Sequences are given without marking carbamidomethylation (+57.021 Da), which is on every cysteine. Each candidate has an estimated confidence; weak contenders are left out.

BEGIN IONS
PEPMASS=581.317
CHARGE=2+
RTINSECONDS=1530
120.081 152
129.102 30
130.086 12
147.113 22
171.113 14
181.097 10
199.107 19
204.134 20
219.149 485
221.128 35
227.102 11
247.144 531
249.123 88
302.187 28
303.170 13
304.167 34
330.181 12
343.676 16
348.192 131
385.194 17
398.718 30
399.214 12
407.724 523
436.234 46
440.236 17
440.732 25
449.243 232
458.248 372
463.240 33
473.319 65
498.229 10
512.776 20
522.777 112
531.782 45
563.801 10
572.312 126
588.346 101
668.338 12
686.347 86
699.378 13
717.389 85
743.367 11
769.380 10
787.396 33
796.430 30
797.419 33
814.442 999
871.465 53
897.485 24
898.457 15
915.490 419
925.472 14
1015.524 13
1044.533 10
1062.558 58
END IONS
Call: VFTPEDRLGK (confidence 99%)
Matched intensity: 91%; Bonds covered: 8 of 9
Peak assignments: 147.113 is y1, 204.134 is y2, 473.319 is y4, 588.346 is y5, 717.389 is y6, 814.442 is y7, 407.724 is y7²⁺, 915.490 is y8, 458.248 is y8²⁺, 1062.558 is y9, 531.782 is y9²⁺, 247.144 is b2, 348.192 is b3, 1015.524 is b9, 129.102 is y1-H2O, 130.086 is y1-NH3, 699.378 is y6-H2O, 796.430 is y7-H2O, 797.419 is y7-NH3, 398.718 is y7-H2O²⁺, 399.214 is y7-NH3²⁺, 897.485 is y8-H2O, 898.457 is y8-NH3, 449.243 is y8-H2O²⁺, 522.777 is y9-H2O²⁺, 330.181 is b3-H2O, 219.149 is a2, 572.312 is precursor-H2O²⁺, 171.113 is int. LG, 181.097 is int. TP-H2O, 199.107 is int. TP, 221.128 is int. FT-CO, 227.102 is int. PE, 249.123 is int. FT, 498.229 is int. PEDR, 668.338 is int. PEDRLG, 120.081 is immonium F

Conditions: The sample: run type: standard. The experiment used HCD for fragmentation. No biological sample was used; the peptides were synthesised.